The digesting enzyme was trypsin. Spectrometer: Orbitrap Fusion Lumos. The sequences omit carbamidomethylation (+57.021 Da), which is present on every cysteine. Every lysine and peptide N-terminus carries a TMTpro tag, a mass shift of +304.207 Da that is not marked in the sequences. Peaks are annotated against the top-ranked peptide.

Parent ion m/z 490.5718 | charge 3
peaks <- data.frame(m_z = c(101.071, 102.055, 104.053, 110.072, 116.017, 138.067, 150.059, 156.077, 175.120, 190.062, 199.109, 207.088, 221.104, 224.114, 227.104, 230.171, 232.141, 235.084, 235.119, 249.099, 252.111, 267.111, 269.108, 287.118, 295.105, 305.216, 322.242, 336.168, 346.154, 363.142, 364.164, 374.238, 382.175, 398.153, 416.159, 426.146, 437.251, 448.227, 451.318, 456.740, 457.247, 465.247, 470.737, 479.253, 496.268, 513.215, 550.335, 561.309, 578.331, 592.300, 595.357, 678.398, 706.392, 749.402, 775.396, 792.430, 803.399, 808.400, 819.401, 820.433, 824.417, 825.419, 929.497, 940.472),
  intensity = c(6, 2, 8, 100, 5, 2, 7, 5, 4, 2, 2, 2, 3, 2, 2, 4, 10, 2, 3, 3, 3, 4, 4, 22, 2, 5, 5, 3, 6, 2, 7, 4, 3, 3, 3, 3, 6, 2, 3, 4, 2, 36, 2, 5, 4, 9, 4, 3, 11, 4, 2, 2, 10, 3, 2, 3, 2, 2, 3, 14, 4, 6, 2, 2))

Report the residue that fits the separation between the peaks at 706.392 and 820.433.
Gap 114.041: asparagine (N), residue mass 114.043.

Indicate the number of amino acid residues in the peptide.
9 residues in total.

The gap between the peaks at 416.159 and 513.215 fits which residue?
A difference of 97.056 is observed; it matches proline (P), residue mass 97.053.

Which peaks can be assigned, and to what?
150.059 -> y1; 287.118 -> y2; 416.159 -> y3; 513.215 -> y4; 465.247 -> b1; 578.331 -> b2; 706.392 -> b3; 820.433 -> b4; 479.253 -> b5++; 592.300 -> b7++; 269.108 -> y2-H2O; 398.153 -> y3-H2O; 940.472 -> b5-NH3; 470.737 -> b5-NH3++; 437.251 -> a1; 550.335 -> a2; 678.398 -> a3; 199.109 -> int PE-CO; 224.114 -> int NH-CO; 227.104 -> int PE; 235.119 -> int HP; 249.099 -> int EH-H2O; 252.111 -> int NH; 267.111 -> int EH; 346.154 -> int HPE-H2O; 364.164 -> int HPE; 101.071 -> imm(Q); 102.055 -> imm(E); 104.053 -> imm(M); 110.072 -> imm(H); 305.216 -> intact tag

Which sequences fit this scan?
1. CLQNHPEHM (prob. 99%)

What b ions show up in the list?
b1, b2, b3, b4, b5 and b7.

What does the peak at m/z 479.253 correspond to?
That's b5++ at m/z 479.253, in other words the first 5 residues (CLQNH), charge 2+.

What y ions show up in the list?
y1, y2, y3 and y4.